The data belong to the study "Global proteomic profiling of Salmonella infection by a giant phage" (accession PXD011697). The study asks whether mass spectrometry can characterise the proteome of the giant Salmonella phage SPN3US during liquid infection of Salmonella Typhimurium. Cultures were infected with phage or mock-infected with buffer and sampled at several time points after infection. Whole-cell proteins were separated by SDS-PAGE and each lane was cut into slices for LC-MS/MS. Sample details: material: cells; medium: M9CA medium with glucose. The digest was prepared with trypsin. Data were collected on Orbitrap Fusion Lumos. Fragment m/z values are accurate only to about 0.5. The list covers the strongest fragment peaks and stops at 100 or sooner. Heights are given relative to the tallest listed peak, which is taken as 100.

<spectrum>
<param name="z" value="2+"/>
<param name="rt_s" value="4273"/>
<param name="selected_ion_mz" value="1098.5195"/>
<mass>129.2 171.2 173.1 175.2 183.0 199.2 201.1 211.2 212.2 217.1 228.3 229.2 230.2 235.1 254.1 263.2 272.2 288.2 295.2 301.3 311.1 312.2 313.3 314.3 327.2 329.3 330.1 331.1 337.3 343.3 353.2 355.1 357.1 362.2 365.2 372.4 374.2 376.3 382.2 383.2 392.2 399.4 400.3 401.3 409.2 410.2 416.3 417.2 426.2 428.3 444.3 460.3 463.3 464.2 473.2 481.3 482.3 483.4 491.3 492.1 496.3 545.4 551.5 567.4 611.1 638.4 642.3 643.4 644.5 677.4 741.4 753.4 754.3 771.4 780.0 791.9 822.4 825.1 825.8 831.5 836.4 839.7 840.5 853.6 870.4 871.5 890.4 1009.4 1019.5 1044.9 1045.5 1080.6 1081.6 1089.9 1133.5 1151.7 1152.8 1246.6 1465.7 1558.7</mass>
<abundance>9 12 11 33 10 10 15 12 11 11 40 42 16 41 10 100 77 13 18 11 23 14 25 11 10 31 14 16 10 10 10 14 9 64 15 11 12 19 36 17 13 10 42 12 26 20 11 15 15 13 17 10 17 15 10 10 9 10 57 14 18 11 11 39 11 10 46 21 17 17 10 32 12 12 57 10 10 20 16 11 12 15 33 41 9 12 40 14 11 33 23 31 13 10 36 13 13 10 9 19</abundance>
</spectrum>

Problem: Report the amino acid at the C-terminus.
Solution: Arginine (R)

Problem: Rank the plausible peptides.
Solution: DFVEFPSQINEHWASHPR
Confidence: 0.99

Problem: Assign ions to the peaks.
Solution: 175.2 -> y1, 272.2 -> y2, 409.2 -> y3, 496.3 -> y4, 567.4 -> y5, 753.4 -> y6, 890.4 -> y7, 1019.5 -> y8, 1133.5 -> y9, 1246.6 -> y10, 1558.7 -> y13, 780.0 -> y13^2, 853.6 -> y14^2, 263.2 -> b2, 362.2 -> b3, 491.3 -> b4, 638.4 -> b5, 822.4 -> b7, 254.1 -> y2-H2O, 392.2 -> y3-NH3, 473.2 -> b4-H2O, 1045.5 -> b9-H2O, 235.1 -> a2, 463.3 -> a4, 492.1 -> b4 13C, 754.3 -> y6 13C

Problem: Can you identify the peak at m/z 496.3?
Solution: The identity of the m/z 496.3 peak is y4: the last 4 residues (SHPR), charge 1+.

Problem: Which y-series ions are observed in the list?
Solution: y1, y2, y3, y4, y5, y6, y7, y8, y9, y10, y13 and y14.

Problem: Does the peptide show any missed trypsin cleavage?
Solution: No missed cleavages.

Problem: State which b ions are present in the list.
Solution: b2, b3, b4, b5 and b7.